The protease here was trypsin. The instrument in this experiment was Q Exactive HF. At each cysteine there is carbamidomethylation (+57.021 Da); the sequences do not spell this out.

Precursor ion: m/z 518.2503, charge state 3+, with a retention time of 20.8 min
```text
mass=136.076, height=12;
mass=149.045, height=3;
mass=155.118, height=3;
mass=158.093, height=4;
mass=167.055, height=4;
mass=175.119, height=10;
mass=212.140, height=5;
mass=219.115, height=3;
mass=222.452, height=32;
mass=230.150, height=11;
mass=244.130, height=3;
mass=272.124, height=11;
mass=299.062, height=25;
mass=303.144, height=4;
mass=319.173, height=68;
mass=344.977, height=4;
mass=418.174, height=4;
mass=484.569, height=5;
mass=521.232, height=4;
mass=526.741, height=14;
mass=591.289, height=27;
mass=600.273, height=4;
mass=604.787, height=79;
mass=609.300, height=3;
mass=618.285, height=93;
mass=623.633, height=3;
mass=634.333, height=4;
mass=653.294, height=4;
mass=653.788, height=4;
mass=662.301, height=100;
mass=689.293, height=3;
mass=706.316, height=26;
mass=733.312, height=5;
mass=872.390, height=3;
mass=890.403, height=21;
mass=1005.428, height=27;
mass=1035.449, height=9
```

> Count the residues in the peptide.
The peptide has 14 residues.

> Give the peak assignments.
175.12 is y1, 319.17 is y3, 521.23 is y5, 618.29 is y6, 733.31 is y7, 526.74 is y9^2, 604.79 is y11^2, 662.30 is y12^2, 484.57 is y13^3, 230.15 is b2, 158.09 is y1-NH3, 600.27 is y6-H2O, 872.39 is y8-NH3, 1035.45 is y9-NH3, 653.29 is y12-H2O^2, 653.79 is y12-NH3^2, 212.14 is b2-H2O, 244.13 is int(KD), 272.12 is int(DGV), 136.08 is imm(Y)

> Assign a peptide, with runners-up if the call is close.
TKDGVYRDPSDSGR
Conf.: 0.99